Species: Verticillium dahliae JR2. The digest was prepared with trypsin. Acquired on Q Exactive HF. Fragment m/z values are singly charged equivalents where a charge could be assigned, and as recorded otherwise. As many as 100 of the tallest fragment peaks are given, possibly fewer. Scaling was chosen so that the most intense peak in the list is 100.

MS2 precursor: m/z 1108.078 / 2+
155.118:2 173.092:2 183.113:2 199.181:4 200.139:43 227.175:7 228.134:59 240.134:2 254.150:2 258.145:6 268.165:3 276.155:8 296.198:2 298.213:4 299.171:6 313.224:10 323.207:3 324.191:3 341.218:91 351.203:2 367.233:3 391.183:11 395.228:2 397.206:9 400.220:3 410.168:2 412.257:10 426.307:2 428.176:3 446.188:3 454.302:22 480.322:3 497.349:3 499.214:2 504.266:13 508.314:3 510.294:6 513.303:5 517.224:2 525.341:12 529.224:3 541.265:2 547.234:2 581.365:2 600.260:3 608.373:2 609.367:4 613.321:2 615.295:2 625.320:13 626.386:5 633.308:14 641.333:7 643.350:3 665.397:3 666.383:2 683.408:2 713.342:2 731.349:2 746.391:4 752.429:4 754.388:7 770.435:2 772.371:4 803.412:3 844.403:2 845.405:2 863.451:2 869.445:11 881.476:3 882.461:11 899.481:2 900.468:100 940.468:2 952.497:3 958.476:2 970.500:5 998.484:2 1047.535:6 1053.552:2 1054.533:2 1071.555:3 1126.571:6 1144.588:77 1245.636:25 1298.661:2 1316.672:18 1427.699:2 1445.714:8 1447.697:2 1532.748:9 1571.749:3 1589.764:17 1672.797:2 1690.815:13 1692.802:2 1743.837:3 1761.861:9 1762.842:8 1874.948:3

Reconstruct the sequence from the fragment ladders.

The precursor appears at m/z 1108.078 with charge 2+; its neutral mass is 2214.141 Da.

With water plus a proton (19.018) as the starting point, the y ladder from the C-terminus reads:
y2 276.155: +257.137 = a gap consistent with E + K, or R + T
y3 391.183: +115.028 = D
y4 504.266: +113.083 = L/I
y5 633.308: +129.042 = E
y6 746.391: +113.083 = L/I
y7 803.412: +57.021 = G
y8 900.468: +97.056 = P
y9 1047.535: +147.067 = F
y10 1144.588: +97.053 = P
y11 1245.636: +101.048 = T
y12 1316.672: +71.036 = A
y13 1445.714: +129.042 = E
y14 1532.748: +87.034 = S
y15 1589.764: +57.016 = G
y16 1690.815: +101.051 = T
y17 1761.861: +71.046 = A
y18 1874.948: +113.087 = L/I
MH+ - last y ion: 340.20 = unidentified residues

From a start of one proton (1.007), the b ions read from the N-terminal end:
b2 228.134: +227.127 = a gap consistent with A + R, or L/I + N, or Q + V
b3 341.218: +113.084 = L/I
b4 454.302: +113.084 = L/I
b5 525.341: +71.039 = A
b6 626.386: +101.045 = T
b7 683.408: +57.022 = G
b8 770.435: +87.027 = S
b9 899.481: +129.046 = E

From these steps alone: [gap 227.127]LLATGSEATPFPGLELD[gap 257.137]. I and L are not distinguished.

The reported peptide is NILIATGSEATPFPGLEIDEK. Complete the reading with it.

NI weighs 227.127, for the gap of 227.127.
EK weighs 257.138, for the gap of 257.137.
Total: 2214.142 Da calculated, 2214.141 Da from the precursor.

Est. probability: 99%
Fragment assignments: 276.155 [y2+]; 391.183 [y3+]; 504.266 [y4+]; 633.308 [y5+]; 746.391 [y6+]; 803.412 [y7+]; 900.468 [y8+]; 1047.535 [y9+]; 1144.588 [y10+]; 1245.636 [y11+]; 1316.672 [y12+]; 1445.714 [y13+]; 1532.748 [y14+]; 1589.764 [y15+]; 1690.815 [y16+]; 1761.861 [y17+]; 1874.948 [y18+]; 228.134 [b2+]; 341.218 [b3+]; 454.302 [b4+]; 525.341 [b5+]; 626.386 [b6+]; 683.408 [b7+]; 770.435 [b8+]; 899.481 [b9+]; 258.145 [y2-H2O+]; 615.295 [y5-H2O+]; 1126.571 [y10-H2O+]; 1427.699 [y13-H2O+]; 1571.749 [y15-H2O+]; 1672.797 [y16-H2O+]; 1743.837 [y17-H2O+]; 323.207 [b3-H2O+]; 324.191 [b3-NH3+]; 508.314 [b5-NH3+]; 608.373 [b6-H2O+]; 665.397 [b7-H2O+]; 666.383 [b7-NH3+]; 752.429 [b8-H2O+]; 881.476 [b9-H2O+]; 882.461 [b9-NH3+]; 1053.552 [b11-H2O+]; 1054.533 [b11-NH3+]; 1298.661 [b13-NH3+]; 200.139 [a2+]; 313.224 [a3+]; 426.307 [a4+]; 173.092 [int AT]; 199.181 [int IL-CO]; 227.175 [int IL]; 268.165 [int PGL]; 298.213 [int LIA]; 397.206 [int PGLE]; 510.294 [int PGLEI]; 625.320 [int PGLEID]; 641.333 [int PFPGLE]